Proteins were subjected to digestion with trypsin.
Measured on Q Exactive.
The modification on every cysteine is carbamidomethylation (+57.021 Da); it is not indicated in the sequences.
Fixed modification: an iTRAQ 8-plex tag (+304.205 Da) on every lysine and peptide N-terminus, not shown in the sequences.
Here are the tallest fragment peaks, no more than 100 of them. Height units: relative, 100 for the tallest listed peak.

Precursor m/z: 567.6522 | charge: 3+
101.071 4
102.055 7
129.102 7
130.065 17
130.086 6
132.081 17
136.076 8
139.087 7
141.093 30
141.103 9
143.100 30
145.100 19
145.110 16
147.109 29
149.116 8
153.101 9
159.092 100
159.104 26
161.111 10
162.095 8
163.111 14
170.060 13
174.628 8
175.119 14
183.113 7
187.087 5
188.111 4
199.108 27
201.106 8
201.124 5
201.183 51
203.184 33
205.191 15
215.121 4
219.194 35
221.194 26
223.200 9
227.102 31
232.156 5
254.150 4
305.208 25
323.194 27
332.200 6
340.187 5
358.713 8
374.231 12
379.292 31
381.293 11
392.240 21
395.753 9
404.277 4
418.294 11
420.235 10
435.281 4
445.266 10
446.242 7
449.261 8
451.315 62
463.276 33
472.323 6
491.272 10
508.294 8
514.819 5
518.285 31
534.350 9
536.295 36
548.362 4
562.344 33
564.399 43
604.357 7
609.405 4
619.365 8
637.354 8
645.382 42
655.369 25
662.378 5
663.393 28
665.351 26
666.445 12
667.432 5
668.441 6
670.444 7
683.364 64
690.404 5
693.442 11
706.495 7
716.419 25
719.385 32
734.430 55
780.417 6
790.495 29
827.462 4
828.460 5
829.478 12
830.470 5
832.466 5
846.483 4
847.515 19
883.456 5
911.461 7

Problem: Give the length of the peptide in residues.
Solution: It contains 10 residues.

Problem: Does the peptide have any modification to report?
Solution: Negative.

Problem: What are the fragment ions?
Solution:
102.055 imm(E)
340.187 internal PEL
392.240 b1
395.753 y4²⁺
449.261 b2
451.315 y1
508.294 a3
518.285 b3-H2O
536.295 b3
564.399 y2
655.369 a4
665.351 b4-H2O
683.364 b4
693.442 y3
780.417 b5
790.495 y4
883.456 a6
911.461 b6

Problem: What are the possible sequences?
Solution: SGSFPMPELK
P(correct): 99%
Not ruled out: -

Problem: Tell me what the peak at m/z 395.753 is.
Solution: The ion at m/z 395.753 is y4²⁺, corresponding to the last 4 residues (PELK), charge 2+.

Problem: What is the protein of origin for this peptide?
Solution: Integrin alpha-1 (ITGA1, P56199), residues 992 to 1001.

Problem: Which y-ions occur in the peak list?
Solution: y1, y2, y3 and y4.

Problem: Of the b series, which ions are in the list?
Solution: b1, b2, b3, b4, b5 and b6.